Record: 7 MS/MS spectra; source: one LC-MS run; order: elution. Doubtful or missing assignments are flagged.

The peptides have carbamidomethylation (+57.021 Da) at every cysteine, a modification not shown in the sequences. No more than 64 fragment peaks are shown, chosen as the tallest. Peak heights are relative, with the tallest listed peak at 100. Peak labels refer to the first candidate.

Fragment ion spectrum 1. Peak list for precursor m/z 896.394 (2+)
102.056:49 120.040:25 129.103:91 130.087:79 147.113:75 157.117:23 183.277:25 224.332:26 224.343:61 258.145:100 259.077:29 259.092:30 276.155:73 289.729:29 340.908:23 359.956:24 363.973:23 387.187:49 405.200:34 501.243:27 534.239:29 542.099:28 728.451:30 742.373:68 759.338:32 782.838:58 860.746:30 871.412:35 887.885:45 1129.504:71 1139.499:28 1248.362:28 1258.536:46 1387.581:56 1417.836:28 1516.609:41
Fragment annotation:
147.113: y1 +K
276.155: y2 +E
405.200: y3 +E
534.239: y4 +E
742.373: b6
871.412: b7 +E
1129.504: b9 +EE
1258.536: b10 +E
1387.581: b11 +E
1516.609: b12 +E
129.103: y1-H2O
130.087: y1-NH3
258.145: y2-H2O
387.187: y3-H2O
887.885: prec-NH3 2+
259.092: EE internal
102.056: Imm-E
Putative IDs:
  IDREIDEEEEEEEK | 0.99

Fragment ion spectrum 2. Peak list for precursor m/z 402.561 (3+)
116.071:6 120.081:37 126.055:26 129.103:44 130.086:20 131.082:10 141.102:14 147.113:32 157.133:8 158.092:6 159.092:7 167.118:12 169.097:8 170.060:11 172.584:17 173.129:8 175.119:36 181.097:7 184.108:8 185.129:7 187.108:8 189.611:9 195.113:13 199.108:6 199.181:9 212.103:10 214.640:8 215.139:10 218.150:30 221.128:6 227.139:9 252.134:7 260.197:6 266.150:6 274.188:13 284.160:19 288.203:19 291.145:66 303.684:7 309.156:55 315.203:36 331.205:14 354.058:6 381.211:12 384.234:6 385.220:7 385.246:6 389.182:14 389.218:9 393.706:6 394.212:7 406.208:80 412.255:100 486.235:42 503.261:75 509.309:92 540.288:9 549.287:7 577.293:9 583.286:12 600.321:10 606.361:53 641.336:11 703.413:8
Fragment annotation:
147.113: y1 +K
218.150: y2 +A
315.203: y3 +P
412.255: y4 +P
509.309: y5 +P
606.361: y6 +P
303.684: y6 2+
703.413: y7 +P
212.103: b2 +NP
309.156: b3 +P
406.208: b4 +P
503.261: b5 +P
129.103: y1-H2O
130.086: y1-NH3
291.145: b3-H2O
389.182: b4-NH3
486.235: b5-NH3
583.286: b6-NH3
184.108: a2
141.102: PA-CO internal
167.118: PP-CO internal
169.097: PA internal
195.113: PP internal
266.150: PPA internal
389.218: PPPP internal
Putative IDs:
  NPPPPPPPPPAK | 0.99

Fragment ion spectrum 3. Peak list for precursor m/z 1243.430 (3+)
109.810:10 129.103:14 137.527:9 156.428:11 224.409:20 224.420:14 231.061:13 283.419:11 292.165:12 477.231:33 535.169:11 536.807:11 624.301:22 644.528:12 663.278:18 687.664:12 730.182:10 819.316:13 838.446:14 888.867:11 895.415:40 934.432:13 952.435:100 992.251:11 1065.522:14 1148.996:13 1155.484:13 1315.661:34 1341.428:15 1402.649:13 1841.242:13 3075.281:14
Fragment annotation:
477.231: y5
624.301: y6 +F
895.415: y9 +PSS
952.435: y10 +G
1065.522: y11 +L
292.165: b2 +YK
1341.428: b11
129.103: y1-H2O
934.432: y10-H2O
231.061: DD internal
Putative IDs:
  YKDDDDEDDDDGDDDDDDDDDDDLGPSSFGSADK | 0.60
  something else | 0.40

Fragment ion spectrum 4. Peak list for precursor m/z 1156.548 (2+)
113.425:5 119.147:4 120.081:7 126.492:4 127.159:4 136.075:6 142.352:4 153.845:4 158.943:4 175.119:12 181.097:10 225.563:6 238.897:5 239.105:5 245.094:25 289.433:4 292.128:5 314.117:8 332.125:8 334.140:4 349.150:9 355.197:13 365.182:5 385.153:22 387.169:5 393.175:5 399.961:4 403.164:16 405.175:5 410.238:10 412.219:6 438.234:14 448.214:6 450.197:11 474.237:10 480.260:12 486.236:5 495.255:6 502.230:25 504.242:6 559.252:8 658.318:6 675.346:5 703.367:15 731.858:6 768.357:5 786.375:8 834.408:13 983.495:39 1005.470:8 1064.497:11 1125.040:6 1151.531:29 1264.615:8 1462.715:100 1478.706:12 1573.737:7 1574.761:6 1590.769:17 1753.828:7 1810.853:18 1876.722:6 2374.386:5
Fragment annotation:
175.119: y1 +R
703.367: y6
834.408: y7 +M
1064.497: y9 +TE
1151.531: y10 +S
1264.615: y11 +L
1462.715: y13 +PT
731.858: y13 2+
1590.769: y14 +Q
1753.828: y15 +Y
1810.853: y16 +G
245.094: b2 +M(ox)P
332.125: b3 +S
403.164: b4 +A
502.230: b5 +V
559.252: b6 +G
1573.737: y14-NH3
181.097: b2-CH4SO
314.117: b3-H2O
385.153: b4-H2O
438.234: b5-CH4SO
495.255: b6-CH4SO
658.318: b7-CH4SO
786.375: b8-CH4SO
474.237: a5
292.128: YQ internal
349.150: GYQ internal
355.197: PSAV internal
412.219: PSAVG internal
448.214: VGYQ internal
136.075: Imm-Y
Putative IDs:
  M(ox)PSAVGYQPTLSTEMGTLQER | 0.99

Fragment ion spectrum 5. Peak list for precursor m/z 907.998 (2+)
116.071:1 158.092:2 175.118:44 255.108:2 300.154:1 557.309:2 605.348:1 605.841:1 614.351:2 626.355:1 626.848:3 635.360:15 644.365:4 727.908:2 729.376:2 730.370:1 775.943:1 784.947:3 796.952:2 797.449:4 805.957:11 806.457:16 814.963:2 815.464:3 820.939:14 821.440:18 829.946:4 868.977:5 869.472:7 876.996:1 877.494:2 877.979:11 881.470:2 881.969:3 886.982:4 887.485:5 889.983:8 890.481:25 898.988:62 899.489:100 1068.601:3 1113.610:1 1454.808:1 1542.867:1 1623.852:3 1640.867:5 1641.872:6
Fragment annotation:
175.118: y1 +R
644.365: y11 2+
814.963: y14 2+ +ILD
300.154: b3 +ADI
1068.601: b10
1640.867: b15
820.939: b15 2+
158.092: y1-NH3
729.376: y6-H2O
635.360: y11-H2O 2+
805.957: y14-H2O 2+
806.457: y14-NH3 2+
1623.852: b15-NH3
898.988: prec-H2O 2+
899.489: prec-NH3 2+
815.464: y14 2+ M+1
821.440: b15 2+ M+1
1641.872: b15 M+1
Putative IDs:
  ADILDSALLRPGRFDR | 0.90

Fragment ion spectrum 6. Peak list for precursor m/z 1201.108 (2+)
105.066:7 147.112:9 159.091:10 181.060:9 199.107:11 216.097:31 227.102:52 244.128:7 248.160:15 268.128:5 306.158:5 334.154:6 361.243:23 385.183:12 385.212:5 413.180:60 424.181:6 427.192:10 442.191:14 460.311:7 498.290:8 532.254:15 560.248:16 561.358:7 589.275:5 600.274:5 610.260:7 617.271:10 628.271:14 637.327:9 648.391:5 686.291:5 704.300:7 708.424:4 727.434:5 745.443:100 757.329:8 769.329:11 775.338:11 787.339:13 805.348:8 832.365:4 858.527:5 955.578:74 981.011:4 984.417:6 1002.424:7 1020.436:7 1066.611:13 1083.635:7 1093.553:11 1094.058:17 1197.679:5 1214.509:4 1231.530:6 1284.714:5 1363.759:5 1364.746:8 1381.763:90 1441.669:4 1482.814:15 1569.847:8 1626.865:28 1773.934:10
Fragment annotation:
147.112: y1 +K
248.160: y2 +T
361.243: y3 +L
460.311: y4 +V
561.358: y5 +T
648.391: y6 +S
745.443: y7 +P
858.527: y8 +L
955.578: y9 +P
1083.635: y10 +Q
1197.679: y11 +N
1284.714: y12 +S
1381.763: y13 +P
1482.814: y14 +T
1569.847: y15 +S
1626.865: y16 +G
1773.934: y17 +F
1093.553: y20 2+ +PEW
216.097: b2 +SQ
442.191: b4 +PE
628.271: b5 +W
775.338: b6 +F
832.365: b7 +G
1020.436: b9 +ST
727.434: y7-H2O
1066.611: y10-NH3
1363.759: y13-H2O
1364.746: y13-NH3
424.181: b4-H2O
610.260: b5-H2O
757.329: b6-H2O
1002.424: b9-H2O
600.274: a5
199.107: TP internal
227.102: PE internal
306.158: WF-CO internal
334.154: WF internal
413.180: PEW internal
427.192: PSNQ internal
498.290: PSTVL internal
560.248: PEWF internal
617.271: PEWFG internal
637.327: PSNQPL internal
704.300: PEWFGS internal
159.091: Imm-W
1094.058: y20 2+ M+1
Putative IDs:
  SQPEWFGSTPSNQPLPSTVLTK | 0.99

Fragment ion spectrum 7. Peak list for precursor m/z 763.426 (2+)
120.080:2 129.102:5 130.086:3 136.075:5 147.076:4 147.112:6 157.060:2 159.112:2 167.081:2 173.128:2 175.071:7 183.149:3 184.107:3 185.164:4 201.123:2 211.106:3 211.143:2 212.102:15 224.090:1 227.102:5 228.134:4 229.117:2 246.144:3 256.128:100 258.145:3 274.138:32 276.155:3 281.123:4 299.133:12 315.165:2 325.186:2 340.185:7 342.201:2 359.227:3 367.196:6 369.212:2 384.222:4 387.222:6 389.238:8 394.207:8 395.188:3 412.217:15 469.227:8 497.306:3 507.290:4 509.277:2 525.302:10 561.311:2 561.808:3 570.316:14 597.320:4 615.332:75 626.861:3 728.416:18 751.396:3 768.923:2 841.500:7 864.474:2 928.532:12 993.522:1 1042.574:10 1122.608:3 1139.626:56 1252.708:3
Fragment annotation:
147.112: y1 +K
276.155: y2 +E
389.238: y3 +L
615.332: y5 +PE
728.416: y6 +I
841.500: y7 +I
928.532: y8 +S
1042.574: y9 +N
1139.626: y10 +P
570.316: y10 2+
1252.708: y11 +L
626.861: y11 2+
175.071: b2 +SS
274.138: b3 +V
387.222: b4 +L
129.102: y1-H2O
130.086: y1-NH3
258.145: y2-H2O
597.320: y5-H2O
1122.608: y10-NH3
561.311: y10-H2O 2+
561.808: y10-NH3 2+
157.060: b2-H2O
256.128: b3-H2O
369.212: b4-H2O
147.076: a2
246.144: a3
359.227: a4
173.128: SI-CO internal
183.149: LP-CO internal
184.107: PN-CO internal
201.123: SI internal
211.143: LP internal
212.102: PN internal
227.102: PE internal
281.123: PNS-H2O internal
299.133: PNS internal
315.165: NSI internal
325.186: LPN internal
340.185: IPE internal
412.217: LPNS internal
469.227: PELE internal
525.302: PNSII internal
Putative IDs:
  SSVLPNSIIPELEK | 0.99

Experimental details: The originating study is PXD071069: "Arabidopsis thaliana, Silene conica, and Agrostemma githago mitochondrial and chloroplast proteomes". Experimental condition: organism: Arabidopsis thaliana; strain: Col-0; material: purified chloroplasts from rosette leaves; time: about 9 weeks after sowing; medium: potting mix, short day (10 h light); extract: PreOmics iST lysis, S-trap tryptic digest. Digestion protease: trypsin. Fragmentation was carried out by HCD, with Q Exactive HF as the instrument.